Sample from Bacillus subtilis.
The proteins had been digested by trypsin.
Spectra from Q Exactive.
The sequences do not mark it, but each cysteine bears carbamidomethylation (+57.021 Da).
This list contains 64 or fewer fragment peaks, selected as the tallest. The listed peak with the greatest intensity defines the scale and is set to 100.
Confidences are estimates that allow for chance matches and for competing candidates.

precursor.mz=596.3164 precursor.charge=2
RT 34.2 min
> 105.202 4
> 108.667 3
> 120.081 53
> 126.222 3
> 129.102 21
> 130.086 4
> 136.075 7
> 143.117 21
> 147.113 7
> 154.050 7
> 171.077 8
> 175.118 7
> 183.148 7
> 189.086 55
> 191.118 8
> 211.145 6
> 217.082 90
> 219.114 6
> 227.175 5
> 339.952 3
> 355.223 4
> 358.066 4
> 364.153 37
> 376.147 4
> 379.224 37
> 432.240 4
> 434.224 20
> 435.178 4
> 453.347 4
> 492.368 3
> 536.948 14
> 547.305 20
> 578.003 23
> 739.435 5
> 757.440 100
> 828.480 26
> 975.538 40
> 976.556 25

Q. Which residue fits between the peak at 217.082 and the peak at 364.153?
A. It works out to 147.071, which fits phenylalanine (F) (residue mass 147.068).

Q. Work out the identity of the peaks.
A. 147.113 (y1+ +K), 434.224 (y4+ +GTE), 547.305 (y5+ +I), 757.440 (y7+ +PI), 379.224 (y7++), 828.480 (y8+ +A), 975.538 (y9+ +F), 217.082 (b2+ +SE), 364.153 (b3+ +F), 129.102 (y1-H2O+), 130.086 (y1-NH3+), 739.435 (y7-H2O+), 189.086 (a2+), 183.148 (internal PI-CO), 191.118 (internal FA-CO), 211.145 (internal PI), 219.114 (internal FA), 227.175 (internal II), 120.081 (immonium F)

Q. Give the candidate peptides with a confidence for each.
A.
* SEFAPIIGTEK [0.99]

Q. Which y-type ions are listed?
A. y1, y4, y5, y7, y8 and y9.

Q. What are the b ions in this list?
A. b2 and b3.